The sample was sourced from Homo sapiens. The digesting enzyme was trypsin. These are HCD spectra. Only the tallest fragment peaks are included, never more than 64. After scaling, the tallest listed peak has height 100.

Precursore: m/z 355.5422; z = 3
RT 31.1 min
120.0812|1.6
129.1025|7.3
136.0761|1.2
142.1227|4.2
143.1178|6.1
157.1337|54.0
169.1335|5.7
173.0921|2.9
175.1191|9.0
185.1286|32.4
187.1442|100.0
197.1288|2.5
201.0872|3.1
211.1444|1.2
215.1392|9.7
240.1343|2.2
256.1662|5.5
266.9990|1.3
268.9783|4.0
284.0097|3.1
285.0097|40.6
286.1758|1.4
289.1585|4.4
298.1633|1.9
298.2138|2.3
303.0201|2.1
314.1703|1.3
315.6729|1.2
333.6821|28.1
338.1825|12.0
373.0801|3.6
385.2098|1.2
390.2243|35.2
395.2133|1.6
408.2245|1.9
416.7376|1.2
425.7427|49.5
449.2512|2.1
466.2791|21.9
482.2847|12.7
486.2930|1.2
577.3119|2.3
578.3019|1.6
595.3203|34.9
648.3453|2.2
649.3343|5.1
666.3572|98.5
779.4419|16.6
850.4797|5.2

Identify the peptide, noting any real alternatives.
{"TLALAEKYR": "very high, 99%"}

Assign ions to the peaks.
y1	175.1191
y2	338.1825
y3	466.2791
y4	595.3203
y4^2+	298.1633
y5	666.3572
y5^2+	333.6821
y6	779.4419
y6^2+	390.2243
y7	850.4797
y7^2+	425.7427
y8^2+	482.2847
b2	215.1392
b3	286.1758
y3-NH3	449.2512
y4-H2O	577.3119
y4-H2O^2+	289.1585
y5-H2O	648.3453
y5-NH3	649.3343
y7-H2O^2+	416.7376
b2-H2O	197.1288
a2	187.1442
internal LA-CO	157.1337
internal AE-CO	173.0921
internal LA	185.1286
internal AE	201.0872
internal ALA	256.1662
internal LAL	298.2138
internal LAE	314.1703
internal ALAE	385.2098
imm Y	136.0761

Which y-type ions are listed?
y1, y2, y3, y4, y5, y6, y7 and y8.

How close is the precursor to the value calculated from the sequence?
m/z calculated: 355.5415. Resulting error: +2.0 ppm.

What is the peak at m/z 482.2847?
The annotation at m/z 482.2847 is y8^2+, which stands for the last 8 residues (LALAEKYR), charge 2+.